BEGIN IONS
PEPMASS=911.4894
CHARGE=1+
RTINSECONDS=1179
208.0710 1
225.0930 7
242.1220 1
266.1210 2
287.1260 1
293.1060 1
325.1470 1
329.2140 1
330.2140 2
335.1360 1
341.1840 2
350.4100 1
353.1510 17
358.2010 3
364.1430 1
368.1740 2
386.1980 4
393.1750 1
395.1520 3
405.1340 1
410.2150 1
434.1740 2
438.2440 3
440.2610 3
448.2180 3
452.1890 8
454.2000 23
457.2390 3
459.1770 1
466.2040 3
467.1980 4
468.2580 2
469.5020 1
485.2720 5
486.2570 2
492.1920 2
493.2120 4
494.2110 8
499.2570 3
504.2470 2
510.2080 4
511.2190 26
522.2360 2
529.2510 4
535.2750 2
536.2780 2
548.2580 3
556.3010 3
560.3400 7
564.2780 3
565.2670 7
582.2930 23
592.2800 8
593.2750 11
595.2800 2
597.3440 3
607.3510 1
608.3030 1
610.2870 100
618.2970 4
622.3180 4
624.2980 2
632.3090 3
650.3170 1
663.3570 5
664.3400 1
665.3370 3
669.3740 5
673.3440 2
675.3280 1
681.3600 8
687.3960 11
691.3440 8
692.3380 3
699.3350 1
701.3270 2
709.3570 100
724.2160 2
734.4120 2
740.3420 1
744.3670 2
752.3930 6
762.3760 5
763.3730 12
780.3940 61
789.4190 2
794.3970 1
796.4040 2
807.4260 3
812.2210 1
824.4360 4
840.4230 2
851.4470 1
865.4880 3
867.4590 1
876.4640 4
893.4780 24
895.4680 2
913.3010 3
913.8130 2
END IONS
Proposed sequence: SHQTGVVAL
Probability: 0.99
Lower-ranked matches: none close
Modifications: none; Theoretical neutral mass: 910.4872 Da; Error: -5.6 ppm; Explained intensity: 71%; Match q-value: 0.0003; Species: Homo sapiens
Labelled peaks: 687.3960 = y7; 824.4360 = y8; 225.0930 = b2; 353.1510 = b3; 454.2000 = b4; 511.2190 = b5; 610.2870 = b6; 709.3570 = b7; 780.3940 = b8; 669.3740 = y7-H2O; 807.4260 = y8-NH3; 493.2120 = b5-H2O; 592.2800 = b6-H2O; 593.2750 = b6-NH3; 691.3440 = b7-H2O; 692.3380 = b7-NH3; 762.3760 = b8-H2O; 763.3730 = b8-NH3; 582.2930 = a6; 681.3600 = a7; 752.3930 = a8; 893.4780 = prec-H2O; 266.1210 = internal HQ; 386.1980 = internal QTGV

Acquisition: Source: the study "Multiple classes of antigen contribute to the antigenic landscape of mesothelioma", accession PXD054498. Organism of origin: Homo sapiens. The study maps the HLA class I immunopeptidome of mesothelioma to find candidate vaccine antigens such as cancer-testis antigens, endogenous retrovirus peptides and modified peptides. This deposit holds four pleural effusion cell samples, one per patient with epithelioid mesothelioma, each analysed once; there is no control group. Conditions of this sample: material: pleural effusion cells; clinical group: epithelioid malignant pleural mesothelioma; extract: HLA class I peptides (W6/32 immunoprecipitation). Note that the peptides were measured with no protease digestion. Spectrometer: Bruker Daltonics timsTOF series.